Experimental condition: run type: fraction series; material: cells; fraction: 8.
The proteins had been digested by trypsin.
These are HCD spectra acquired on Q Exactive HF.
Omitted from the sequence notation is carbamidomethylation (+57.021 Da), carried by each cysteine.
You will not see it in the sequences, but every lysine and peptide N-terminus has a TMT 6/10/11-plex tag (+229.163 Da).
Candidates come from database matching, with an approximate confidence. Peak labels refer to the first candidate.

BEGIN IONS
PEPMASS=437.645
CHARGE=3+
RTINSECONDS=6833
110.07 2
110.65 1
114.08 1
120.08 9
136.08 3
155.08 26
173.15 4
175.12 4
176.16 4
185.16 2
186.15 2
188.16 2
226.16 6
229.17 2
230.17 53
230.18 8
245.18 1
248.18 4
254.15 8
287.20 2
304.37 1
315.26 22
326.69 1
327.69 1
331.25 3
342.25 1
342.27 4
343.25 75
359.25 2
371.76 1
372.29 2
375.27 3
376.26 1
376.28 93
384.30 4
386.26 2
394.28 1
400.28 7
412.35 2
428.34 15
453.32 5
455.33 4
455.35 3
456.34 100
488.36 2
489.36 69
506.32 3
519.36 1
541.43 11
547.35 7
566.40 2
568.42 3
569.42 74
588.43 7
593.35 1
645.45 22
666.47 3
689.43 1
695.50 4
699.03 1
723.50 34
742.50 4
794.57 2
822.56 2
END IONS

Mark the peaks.
376.28 y1 +K, 489.36 y2 +I, 245.18 y2^2, 588.43 y3 +V, 645.45 y4 +G, 742.50 y5 +P, 371.76 y5^2, 343.25 b1 +L, 456.34 b2 +L, 569.42 b3 +L, 666.47 b4 +P, 723.50 b5 +G, 822.56 b6 +V, 359.25 y1-NH3, 315.26 a1, 428.34 a2, 541.43 a3, 695.50 a5, 794.57 a6, 155.08 internal-PG, 254.15 internal-PGV, 230.17 cleaved tag

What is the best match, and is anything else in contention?
LLLPGVIK, high, 99%